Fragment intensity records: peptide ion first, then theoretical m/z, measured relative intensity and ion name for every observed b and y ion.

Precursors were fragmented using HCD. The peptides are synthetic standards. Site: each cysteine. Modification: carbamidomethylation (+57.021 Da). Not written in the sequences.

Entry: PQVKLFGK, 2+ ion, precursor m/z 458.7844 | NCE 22
147.113 : 10 y1
204.134 : 15 y2
226.119 : 76 b2
325.187 : 21 b3
351.203 : 17 y3
410.258 : 23 y7^2+
453.282 : 8 b4
464.287 : 13 y4
566.366 : 9 b5
592.382 : 27 y5
691.450 : 100 y6
713.434 : 12 b6
770.456 : 11 b7
819.509 : 36 y7

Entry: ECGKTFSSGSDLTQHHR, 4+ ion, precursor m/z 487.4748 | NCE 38
175.119 : 100 y1
225.122 : 7 y3^2+
290.081 : 6 b2
312.178 : 75 y2
339.675 : 23 y5^2+
396.217 : 24 y6^2+
449.237 : 76 y3
453.731 : 20 y7^2+
497.247 : 24 y8^2+
525.757 : 36 y9^2+
569.273 : 20 y10^2+
577.295 : 64 y4
612.789 : 15 y11^2+
678.343 : 86 y5
791.427 : 31 y6
906.454 : 23 y7
993.486 : 12 y8
1050.508 : 10 y9
1224.572 : 10 y11

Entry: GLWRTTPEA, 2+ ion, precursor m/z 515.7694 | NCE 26
171.113 : 9 b2
219.098 : 2 y2
316.150 : 63 y3
358.198 : 7 b6^2+
406.724 : 19 b7^2+
417.198 : 3 y4
430.717 : 3 y7^2+
471.246 : 17 b8^2+
513.293 : 6 b4
614.341 : 6 b5
674.347 : 8 y6
715.389 : 100 b6
860.426 : 34 y7
941.484 : 22 b8